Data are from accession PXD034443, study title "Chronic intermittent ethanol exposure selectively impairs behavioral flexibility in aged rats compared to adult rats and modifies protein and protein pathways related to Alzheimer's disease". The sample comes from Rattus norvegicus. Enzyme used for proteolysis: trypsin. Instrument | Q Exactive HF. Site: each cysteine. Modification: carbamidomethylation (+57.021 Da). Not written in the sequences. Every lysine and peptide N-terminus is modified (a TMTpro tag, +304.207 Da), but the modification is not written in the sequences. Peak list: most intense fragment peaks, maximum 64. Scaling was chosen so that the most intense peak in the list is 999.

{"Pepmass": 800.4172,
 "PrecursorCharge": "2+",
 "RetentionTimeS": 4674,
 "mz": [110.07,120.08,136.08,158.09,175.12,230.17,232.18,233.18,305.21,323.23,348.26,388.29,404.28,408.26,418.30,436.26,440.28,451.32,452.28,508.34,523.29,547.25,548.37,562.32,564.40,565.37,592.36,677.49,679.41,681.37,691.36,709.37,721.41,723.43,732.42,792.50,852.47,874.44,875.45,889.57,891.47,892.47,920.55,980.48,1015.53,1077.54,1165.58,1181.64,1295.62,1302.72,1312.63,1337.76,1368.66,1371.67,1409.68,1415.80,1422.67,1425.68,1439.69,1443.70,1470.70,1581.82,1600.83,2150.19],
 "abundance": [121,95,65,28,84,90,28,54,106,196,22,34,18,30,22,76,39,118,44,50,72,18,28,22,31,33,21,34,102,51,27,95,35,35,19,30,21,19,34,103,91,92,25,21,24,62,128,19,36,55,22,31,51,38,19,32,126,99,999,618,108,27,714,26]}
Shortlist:
1. MSWPSSFQGLR	near certain
Calculated mass: 1598.8200 Da | Precursor mass error: -0.1 ppm | Explained intensity: 18% | Backbone bonds with an ion: 6 of 10 | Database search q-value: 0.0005 | Source protein: 3',5'-cyclic-AMP phosphodiesterase 4D (Pde4d, P14270) | Species: Rattus norvegicus | Measured neutral mass: 1598.820 Da
Marked peaks:
305.21 → cleaved tag
120.08 → immonium F
709.37 → b3
892.47 → y8 iso1
891.47 → y8
175.12 → y1
436.26 → b1
523.29 → b2
1077.54 → y9
681.37 → a3
875.45 → b5-H2O
408.26 → a1
158.09 → y1-NH3
691.36 → b3-H2O
1312.63 → b9
980.48 → b6
874.44 → y8-NH3